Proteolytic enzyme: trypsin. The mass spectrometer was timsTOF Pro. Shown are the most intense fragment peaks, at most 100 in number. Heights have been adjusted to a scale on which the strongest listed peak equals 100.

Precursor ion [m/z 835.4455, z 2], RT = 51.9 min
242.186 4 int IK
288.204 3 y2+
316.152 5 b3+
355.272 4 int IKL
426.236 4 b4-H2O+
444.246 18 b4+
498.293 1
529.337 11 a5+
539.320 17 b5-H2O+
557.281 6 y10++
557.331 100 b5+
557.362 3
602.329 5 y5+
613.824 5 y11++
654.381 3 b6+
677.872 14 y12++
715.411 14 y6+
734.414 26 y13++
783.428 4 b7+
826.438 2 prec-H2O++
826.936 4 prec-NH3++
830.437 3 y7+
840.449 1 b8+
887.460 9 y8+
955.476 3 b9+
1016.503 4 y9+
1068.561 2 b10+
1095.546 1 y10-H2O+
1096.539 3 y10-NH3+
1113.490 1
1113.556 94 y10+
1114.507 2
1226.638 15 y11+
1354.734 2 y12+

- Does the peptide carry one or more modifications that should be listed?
  Modifications to report: none.

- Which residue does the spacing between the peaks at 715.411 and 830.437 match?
  Taking the difference yields 115.026, in agreement with aspartate (D), residue mass 115.027.

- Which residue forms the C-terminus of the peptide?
  The residue is arginine (R).

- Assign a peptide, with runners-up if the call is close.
  SDIKLPEGDLGQEIR - very high

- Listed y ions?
  y2, y5, y6, y7, y8, y9, y10, y11, y12 and y13.

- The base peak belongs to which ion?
  The peak at m/z 557.331 is the ion b5+, which here means the first 5 residues (SDIKL), charge 1+.

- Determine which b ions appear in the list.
  b3, b4, b5, b6, b7, b8, b9 and b10.

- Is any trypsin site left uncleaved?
  Cleavage was missed after K4, for a total of 1.